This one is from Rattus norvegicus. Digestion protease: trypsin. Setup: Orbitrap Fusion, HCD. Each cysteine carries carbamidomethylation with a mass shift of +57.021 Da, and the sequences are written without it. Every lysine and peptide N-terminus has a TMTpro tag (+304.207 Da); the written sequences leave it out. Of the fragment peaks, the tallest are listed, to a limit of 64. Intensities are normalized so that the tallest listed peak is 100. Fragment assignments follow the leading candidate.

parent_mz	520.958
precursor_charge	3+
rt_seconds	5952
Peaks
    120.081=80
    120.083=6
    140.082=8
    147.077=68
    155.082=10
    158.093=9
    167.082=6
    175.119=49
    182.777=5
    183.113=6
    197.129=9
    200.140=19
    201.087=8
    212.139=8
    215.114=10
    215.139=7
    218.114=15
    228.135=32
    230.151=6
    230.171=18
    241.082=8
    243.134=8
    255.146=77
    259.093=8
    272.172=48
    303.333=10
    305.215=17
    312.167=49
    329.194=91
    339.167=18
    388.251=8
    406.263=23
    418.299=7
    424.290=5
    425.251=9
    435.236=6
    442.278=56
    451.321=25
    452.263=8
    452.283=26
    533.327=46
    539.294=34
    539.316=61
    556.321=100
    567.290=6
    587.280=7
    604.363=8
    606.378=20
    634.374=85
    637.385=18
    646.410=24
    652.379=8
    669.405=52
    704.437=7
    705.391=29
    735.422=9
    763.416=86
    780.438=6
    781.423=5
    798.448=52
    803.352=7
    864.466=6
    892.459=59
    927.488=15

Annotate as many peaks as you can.
175.119 [y1 +R], 272.172 [y2 +P], 329.194 [y3 +G], 442.278 [y4 +L], 556.321 [y5 +N], 669.405 [y6 +L], 798.448 [y7 +E], 927.488 [y8 +E], 406.263 [b1 +T], 634.374 [b3 +DL], 763.416 [b4 +E], 892.459 [b5 +E], 158.093 [y1-NH3], 255.146 [y2-NH3], 312.167 [y3-NH3], 425.251 [y4-NH3], 539.294 [y5-NH3], 652.379 [y6-NH3], 780.438 [y7-H2O], 781.423 [y7-NH3], 606.378 [a3], 735.422 [a4], 864.466 [a5], 155.082 [int GP], 200.140 [int LN-CO], 215.139 [int LE-CO], 228.135 [int LN], 241.082 [int EE-H2O], 243.134 [int LE], 259.093 [int EE], 305.215 [tag ion]

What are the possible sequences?
1. TDLEELNLGPR 0.99